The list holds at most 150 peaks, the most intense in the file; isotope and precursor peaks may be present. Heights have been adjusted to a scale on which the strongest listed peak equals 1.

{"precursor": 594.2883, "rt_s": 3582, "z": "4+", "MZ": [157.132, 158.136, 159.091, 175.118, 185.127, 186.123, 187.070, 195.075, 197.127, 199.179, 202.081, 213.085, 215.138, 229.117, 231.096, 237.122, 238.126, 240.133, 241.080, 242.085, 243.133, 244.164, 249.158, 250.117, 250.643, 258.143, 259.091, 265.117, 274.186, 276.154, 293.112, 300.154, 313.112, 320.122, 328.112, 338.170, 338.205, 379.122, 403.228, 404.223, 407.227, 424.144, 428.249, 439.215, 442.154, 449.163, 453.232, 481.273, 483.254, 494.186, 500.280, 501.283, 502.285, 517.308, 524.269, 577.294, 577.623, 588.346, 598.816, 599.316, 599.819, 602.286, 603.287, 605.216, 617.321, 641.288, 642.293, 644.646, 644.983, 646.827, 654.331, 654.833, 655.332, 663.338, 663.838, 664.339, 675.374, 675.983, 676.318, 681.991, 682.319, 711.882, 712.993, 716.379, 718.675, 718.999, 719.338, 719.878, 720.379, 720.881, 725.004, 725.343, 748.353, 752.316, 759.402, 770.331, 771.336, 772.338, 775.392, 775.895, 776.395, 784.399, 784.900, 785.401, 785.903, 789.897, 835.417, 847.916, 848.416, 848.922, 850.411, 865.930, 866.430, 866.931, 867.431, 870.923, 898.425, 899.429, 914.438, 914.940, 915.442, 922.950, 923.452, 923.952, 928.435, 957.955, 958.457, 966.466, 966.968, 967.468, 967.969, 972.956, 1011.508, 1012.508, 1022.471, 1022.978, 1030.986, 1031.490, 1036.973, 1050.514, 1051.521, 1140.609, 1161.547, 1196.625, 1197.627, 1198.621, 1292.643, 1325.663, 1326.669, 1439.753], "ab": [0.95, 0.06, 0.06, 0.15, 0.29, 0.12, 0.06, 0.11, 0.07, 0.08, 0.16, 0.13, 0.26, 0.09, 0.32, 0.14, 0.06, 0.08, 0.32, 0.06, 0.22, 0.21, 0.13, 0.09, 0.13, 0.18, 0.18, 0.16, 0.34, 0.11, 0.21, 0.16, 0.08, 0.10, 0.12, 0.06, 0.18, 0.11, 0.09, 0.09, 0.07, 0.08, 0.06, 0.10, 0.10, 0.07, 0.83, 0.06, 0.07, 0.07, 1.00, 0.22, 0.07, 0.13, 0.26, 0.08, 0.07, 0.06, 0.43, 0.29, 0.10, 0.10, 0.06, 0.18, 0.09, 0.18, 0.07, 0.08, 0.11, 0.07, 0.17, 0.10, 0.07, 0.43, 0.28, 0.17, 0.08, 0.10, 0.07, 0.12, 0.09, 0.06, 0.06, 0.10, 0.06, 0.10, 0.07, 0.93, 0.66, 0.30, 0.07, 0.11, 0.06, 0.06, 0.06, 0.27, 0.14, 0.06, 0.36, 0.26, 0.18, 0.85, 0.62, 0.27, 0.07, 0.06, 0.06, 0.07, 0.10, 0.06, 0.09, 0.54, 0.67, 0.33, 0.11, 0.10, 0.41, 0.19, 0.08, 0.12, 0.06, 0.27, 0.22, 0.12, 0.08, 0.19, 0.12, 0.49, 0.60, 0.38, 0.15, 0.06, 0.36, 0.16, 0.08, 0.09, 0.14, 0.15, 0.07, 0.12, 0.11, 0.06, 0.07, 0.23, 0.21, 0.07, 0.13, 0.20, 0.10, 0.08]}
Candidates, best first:
1) ALEESNYELEGKIKEW[Oxidation]YEK | probable, 90%
Mods: oxidation on W16
Molecular formula: C107H160N24O37
Calculated mass: 2373.1376 Da
Intensity explained: 68%
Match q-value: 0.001
Precursor neutral mass: 2373.124 Da
Peak assignments: 157.132: a2 | 158.136: a2 iso1 | 159.091: W immonium | 185.127: b2 | 186.123: internal GK | 187.070: internal EG | 202.081: internal SN | 215.138: internal LE-CO | 231.096: internal EE-CO | 241.080: internal EE-H2O | 242.085: internal EE-H2O iso1 | 243.133: internal LE | 258.143: y2-H2O | 259.091: internal EE | 265.117: internal YE-CO | 276.154: y2 | 293.112: internal YE | 300.154: internal LEG | 428.249: internal LEGK | 439.215: y3 | 494.186: internal ESNY | 598.816: y9++ | 599.316: y9++ iso1 | 599.819: y9++ iso2 | 641.288: y4 | 642.293: y4 iso1 | 644.646: y15+++ | 644.983: y15+++ iso1 | 654.331: y10-H2O++ | 654.833: y10-H2O++ iso1 | 655.332: y10-H2O++ iso2 | 663.338: y10++ | 663.838: y10++ iso1 | 664.339: y10++ iso2 | 719.878: y11++ | 720.379: y11++ iso1 | 720.881: y11++ iso2 | 752.316: y5-H2O | 770.331: y5 | 771.336: y5 iso1 | 772.338: y5 iso2 | 775.392: y12-H2O++ | 775.895: y12-H2O++ iso1 | 776.395: y12-H2O++ iso2 | 784.399: y12++ | 784.900: y12++ iso1 | 785.401: y12++ iso2 | 785.903: y12++ iso3 | 865.930: y13++ | 866.430: y13++ iso1 | 866.931: y13++ iso2 | 867.431: y13++ iso3 | 898.425: y6 | 899.429: y6 iso1 | 914.438: y14-NH3++ | 914.940: y14-NH3++ iso1 | 915.442: y14-NH3++ iso2 | 922.950: y14++ | 923.452: y14++ iso1 | 923.952: y14++ iso2 | 957.955: y15-NH3++ | 958.457: y15-NH3++ iso1 | 966.466: y15++ | 966.968: y15++ iso1 | 967.468: y15++ iso2 | 967.969: y15++ iso3 | 1011.508: y7 | 1012.508: y7 iso1 | 1022.471: y16-NH3++ | 1022.978: y16-NH3++ iso1 | 1030.986: y16++ | 1031.490: y16++ iso1 | 1196.625: y9 | 1197.627: y9 iso1 | 1198.621: y9 iso2 | 1325.663: y10 | 1326.669: y10 iso1

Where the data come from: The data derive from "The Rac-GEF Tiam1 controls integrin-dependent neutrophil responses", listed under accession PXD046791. Biological source: Mus musculus. The study asks how the Rac-GEF Tiam1 controls neutrophil adhesion, migration and effector responses. Proteins binding nucleotide-free GST-Rac1-G15A were pulled down from fMLP-stimulated wild type and Tiam1 knockout mouse neutrophils and identified by mass spectrometry. GST-Rac1-G15A pull-down on glutathione beads from fMLP-treated neutrophils; short SDS-PAGE, in-gel trypsin digestion, high-pH reversed-phase fractionation into four fractions (Oasis HLB tips); nanoLC-MS/MS on Orbitrap with FAIMS-Pro. The sample: material: neutrophils; treatment: fMLP; bait GST-Rac1-G15A; extract: GST-Rac1-G15A pull-down, high-pH reversed-phase fractions. The enzyme used for digestion was trypsin. MS2 spectra: HCD, acquired on Orbitrap Fusion Lumos.